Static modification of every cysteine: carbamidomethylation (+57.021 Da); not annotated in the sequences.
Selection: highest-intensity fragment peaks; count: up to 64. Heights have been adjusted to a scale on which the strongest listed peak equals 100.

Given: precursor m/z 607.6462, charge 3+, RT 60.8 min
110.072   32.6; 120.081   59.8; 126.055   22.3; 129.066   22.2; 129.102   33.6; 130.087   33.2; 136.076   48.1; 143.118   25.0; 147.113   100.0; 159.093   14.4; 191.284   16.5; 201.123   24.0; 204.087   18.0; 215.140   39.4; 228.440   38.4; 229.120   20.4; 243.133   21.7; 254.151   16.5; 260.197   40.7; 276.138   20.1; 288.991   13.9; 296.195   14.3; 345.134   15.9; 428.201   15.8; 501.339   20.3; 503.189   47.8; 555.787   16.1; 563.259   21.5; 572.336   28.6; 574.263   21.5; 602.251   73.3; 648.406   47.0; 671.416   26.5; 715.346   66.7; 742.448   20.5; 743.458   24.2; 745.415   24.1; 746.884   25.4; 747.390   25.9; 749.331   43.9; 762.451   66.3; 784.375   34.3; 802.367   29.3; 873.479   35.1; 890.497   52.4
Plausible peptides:
1. YSHDVLSEQNFQILK - 0.99
Mods: none; Monoisotopic mass: 1819.9105 Da; Share of listed intensity explained: 59%; Bond coverage: 10 of 14; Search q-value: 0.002; Measured neutral mass: 1819.917 Da; Order not fixed by the main ion series: Y1-D4, Q12-I13
Identified fragments:
110.072   32.6 "imm. H"; 120.081   59.8 "imm. F"; 126.055   22.3 "n/a"; 129.066   22.2 "n/a"; 129.102   33.6 "y1-H2O"; 130.087   33.2 "y1-NH3"; 136.076   48.1 "imm. Y"; 143.118   25.0 "n/a"; 147.113   100.0 "y1"; 159.093   14.4 "n/a"; 191.284   16.5 "n/a"; 201.123   24.0 "int(LS)"; 204.087   18.0 "n/a"; 215.140   39.4 "n/a"; 228.440   38.4 "n/a"; 229.120   20.4 "n/a"; 243.133   21.7 "n/a"; 254.151   16.5 "n/a"; 260.197   40.7 "y2"; 276.138   20.1 "n/a"; 288.991   13.9 "n/a"; 296.195   14.3 "n/a"; 345.134   15.9 "n/a"; 428.201   15.8 "n/a"; 501.339   20.3 "y4"; 503.189   47.8 "b4"; 555.787   16.1 "n/a"; 563.259   21.5 "n/a"; 572.336   28.6 "n/a"; 574.263   21.5 "a5"; 602.251   73.3 "b5"; 648.406   47.0 "y5"; 671.416   26.5 "n/a"; 715.346   66.7 "b6"; 742.448   20.5 "n/a"; 743.458   24.2 "n/a"; 745.415   24.1 "y6-NH3"; 746.884   25.4 "n/a"; 747.390   25.9 "n/a"; 749.331   43.9 "n/a"; 762.451   66.3 "y6"; 784.375   34.3 "n/a"; 802.367   29.3 "b7"; 873.479   35.1 "y7-NH3"; 890.497   52.4 "y7"

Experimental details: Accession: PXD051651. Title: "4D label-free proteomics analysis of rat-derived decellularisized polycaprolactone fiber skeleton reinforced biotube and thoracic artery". Source species: Rattus norvegicus. Protein digestion was performed with trypsin. Instrument and fragmentation method: Orbitrap Fusion, HCD.